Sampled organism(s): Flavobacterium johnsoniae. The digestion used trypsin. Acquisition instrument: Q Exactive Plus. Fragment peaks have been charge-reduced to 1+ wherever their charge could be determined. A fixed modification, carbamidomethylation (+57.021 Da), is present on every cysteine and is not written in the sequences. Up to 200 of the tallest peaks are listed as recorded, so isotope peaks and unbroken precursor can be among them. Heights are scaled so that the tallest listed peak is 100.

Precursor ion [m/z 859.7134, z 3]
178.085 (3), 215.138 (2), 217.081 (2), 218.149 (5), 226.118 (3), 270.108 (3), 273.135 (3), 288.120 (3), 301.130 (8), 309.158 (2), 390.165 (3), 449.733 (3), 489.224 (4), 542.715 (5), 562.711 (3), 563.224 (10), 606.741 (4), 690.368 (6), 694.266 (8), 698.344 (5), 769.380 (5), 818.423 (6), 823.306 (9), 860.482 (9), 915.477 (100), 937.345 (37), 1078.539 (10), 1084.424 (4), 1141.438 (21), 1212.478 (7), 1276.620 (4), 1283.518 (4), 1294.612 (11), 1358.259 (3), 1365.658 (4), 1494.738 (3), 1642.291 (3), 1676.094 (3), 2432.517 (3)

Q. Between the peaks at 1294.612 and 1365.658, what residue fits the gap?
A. A difference of 71.046 is observed; it matches alanine (A), residue mass 71.037.

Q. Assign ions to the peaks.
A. y(8) at 915.48 | b(7) at 937.35 | b(9) at 1141.44 | y(11) at 1294.61 | b(4) at 563.22 | y(9) at 1078.54 | b(6) at 823.31 | b(2) at 301.13 | b(5) at 694.27 | b(10) at 1212.48 | y(6) at 690.37 | y(7) at 818.42 | y(2) at 218.15 | b(8)^2 at 542.72 | b(8) at 1084.42 | b(10)^2 at 606.74 | b(11) at 1283.52 | y(12) at 1365.66 | int. ADT-H2O at 270.11 | b(9)-NH3^2 at 562.71 | y(8)-NH3^2 at 449.73 | int. PQ at 226.12 | a(2) at 273.14 | int. ADT at 288.12 | int. DT at 217.08 | int. TL at 215.14

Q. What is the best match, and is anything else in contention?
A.
1. HYFDMENFGAADTYPQTLEEAK (prob. 0.99)

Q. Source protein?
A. S1/P1 Nuclease (SAMN05444388_110104, A0A1M5SRC4), residues 74 to 95.